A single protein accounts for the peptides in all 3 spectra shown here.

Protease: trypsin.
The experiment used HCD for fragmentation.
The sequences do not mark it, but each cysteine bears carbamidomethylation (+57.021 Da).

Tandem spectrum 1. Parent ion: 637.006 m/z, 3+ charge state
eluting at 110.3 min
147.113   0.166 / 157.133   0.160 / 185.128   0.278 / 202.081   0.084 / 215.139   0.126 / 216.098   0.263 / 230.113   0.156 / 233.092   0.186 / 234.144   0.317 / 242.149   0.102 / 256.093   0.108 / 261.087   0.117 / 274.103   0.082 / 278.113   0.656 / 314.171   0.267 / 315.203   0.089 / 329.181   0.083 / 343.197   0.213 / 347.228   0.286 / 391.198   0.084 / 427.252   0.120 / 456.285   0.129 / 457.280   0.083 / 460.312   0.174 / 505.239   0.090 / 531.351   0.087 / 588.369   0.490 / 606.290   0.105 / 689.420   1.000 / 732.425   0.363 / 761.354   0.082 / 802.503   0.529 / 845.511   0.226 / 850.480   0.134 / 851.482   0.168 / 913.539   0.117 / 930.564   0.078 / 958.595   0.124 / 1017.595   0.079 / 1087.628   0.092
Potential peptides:
- YNLNTTANSQLTGALLSK (firm)
Ions assigned: y1 = 147.113 | int(AL-CO) = 157.133 | int(AL) = 185.128 | int(NS) = 202.081 | int(LT) = 215.139 | int(NT) = 216.098 | int(TGA) = 230.113 | y2 = 234.144 | int(QL) = 242.149 | b2-NH3 = 261.087 | b2 = 278.113 | int(LNT) = 329.181 | int(QLT) = 343.197 | y3 = 347.228 | b3 = 391.198 | y4 = 460.312 | b4 = 505.239 | y5 = 531.351 | y6 = 588.369 | b5 = 606.290 | y7 = 689.420 | b7-NH3 = 761.354 | y8 = 802.503 | y9-NH3 = 913.539 | y9 = 930.564 | y10 = 1017.595

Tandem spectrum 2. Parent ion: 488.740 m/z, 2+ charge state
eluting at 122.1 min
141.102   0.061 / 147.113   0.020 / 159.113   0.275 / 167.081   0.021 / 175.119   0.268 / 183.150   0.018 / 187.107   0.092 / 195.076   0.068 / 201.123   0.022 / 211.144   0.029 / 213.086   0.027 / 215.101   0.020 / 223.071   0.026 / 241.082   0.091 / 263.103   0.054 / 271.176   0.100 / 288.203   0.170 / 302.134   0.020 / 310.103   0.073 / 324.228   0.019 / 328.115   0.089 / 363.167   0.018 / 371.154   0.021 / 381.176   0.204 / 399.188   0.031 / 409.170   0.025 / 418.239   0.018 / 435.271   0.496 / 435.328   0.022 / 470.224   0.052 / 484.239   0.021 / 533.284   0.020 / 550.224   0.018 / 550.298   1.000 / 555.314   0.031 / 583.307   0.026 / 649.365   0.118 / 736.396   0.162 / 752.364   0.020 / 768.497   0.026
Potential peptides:
- [Gln->pyro-Glu]-QESVDFLR (firm)
Ions assigned: int(SV-CO) = 159.113 | y1 = 175.119 | int(SV) = 187.107 | a2 = 213.086 | int(VD) = 215.101 | b2-H2O = 223.071 | b2 = 241.082 | int(DF) = 263.103 | y2-NH3 = 271.176 | y2 = 288.203 | int(SVD) = 302.134 | b3-H2O = 310.103 | b3 = 328.115 | b4-H2O = 409.170 | y3 = 435.271 | y4 = 550.298 | y5 = 649.365 | y6 = 736.396

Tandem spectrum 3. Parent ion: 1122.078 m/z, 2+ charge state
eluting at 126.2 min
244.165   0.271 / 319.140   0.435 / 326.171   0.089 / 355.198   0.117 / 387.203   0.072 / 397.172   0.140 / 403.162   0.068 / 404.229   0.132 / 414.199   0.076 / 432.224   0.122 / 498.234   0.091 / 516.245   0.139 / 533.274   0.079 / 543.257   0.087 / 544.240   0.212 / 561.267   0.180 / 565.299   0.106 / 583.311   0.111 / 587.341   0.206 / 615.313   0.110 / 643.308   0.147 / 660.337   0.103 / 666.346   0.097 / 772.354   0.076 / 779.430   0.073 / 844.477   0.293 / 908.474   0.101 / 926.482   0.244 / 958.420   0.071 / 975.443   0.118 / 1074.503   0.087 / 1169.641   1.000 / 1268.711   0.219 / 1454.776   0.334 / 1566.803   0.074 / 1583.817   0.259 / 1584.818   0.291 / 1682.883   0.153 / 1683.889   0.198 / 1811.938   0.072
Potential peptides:
- FGNLEVEGEVPLDGTVTLEPK (firm)
Ions assigned: y2 = 244.165 | b3 = 319.140 | int(EVP) = 326.171 | y3-H2O = 355.198 | a4 = 404.229 | int(GNLE) = 414.199 | b4 = 432.224 | a5 = 533.274 | b5-H2O = 543.257 | b5-NH3 = 544.240 | b5 = 561.267 | int(PLDGTV) = 583.311 | y5 = 587.341 | b6-NH3 = 643.308 | b6 = 660.337 | b7-NH3 = 772.354 | y8 = 844.477 | b9-NH3 = 958.420 | b9 = 975.443 | b10 = 1074.503 | y11 = 1169.641 | y12 = 1268.711 | y14 = 1454.776 | y15-NH3 = 1566.803 | y15 = 1583.817 | y15 iso1 = 1584.818 | y16 = 1682.883 | y16 iso1 = 1683.889 | y17 = 1811.938

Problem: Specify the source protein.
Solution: Uncharacterized protein (B9G79_05660, A0A1Z3N6I4, Bdellovibrio bacteriovorus).

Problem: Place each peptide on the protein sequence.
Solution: QESVDFLR (88-95), YNLNTTANSQLTGALLSK (358-375), FGNLEVEGEVPLDGTVTLEPK (432-452).

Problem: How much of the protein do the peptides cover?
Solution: 5% (47 of 901 residues).